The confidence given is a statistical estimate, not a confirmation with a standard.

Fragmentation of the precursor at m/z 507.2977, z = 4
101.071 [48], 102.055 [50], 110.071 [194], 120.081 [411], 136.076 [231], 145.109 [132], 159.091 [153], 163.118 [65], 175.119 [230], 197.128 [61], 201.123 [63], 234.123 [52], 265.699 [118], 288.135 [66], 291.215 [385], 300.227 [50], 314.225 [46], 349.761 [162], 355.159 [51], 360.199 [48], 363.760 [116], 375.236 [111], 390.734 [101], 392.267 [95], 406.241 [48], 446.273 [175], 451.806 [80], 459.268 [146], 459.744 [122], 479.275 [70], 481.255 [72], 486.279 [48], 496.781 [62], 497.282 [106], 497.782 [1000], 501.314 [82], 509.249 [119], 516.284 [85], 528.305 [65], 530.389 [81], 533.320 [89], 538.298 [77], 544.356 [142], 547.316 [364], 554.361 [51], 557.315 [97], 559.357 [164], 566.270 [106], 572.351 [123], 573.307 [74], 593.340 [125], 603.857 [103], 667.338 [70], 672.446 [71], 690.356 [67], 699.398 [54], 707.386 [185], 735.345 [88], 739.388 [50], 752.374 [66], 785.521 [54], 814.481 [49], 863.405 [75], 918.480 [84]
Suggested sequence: [iTRAQ4plex]-K[iTRAQ4plex]HPEVDVLINFASLR (near certain, 99%)
Precursor mass error: +0.1 ppm
Matched intensity: 42%
Species: Mus musculus
Fragment matches: 102.055 -> immonium E, 110.071 -> immonium H, 120.081 -> immonium F, 145.109 -> whole tag, 175.119 -> y1, 375.236 -> y3, 390.734 -> b4++, 446.273 -> y4, 497.782 -> b6++, 547.316 -> b7++, 554.361 -> b2, 593.340 -> y5, 603.857 -> b8++, 690.356 -> y6-NH3, 707.386 -> y6

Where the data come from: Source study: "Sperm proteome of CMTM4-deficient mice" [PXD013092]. The sample was prepared from Mus musculus. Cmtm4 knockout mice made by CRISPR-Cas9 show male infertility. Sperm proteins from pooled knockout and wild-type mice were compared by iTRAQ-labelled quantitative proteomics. Sample details: material: sperm; itraq mix: Cmtm4 knockout and wild type. Proteins were proteolysed with trypsin. Which instrument? Q Exactive.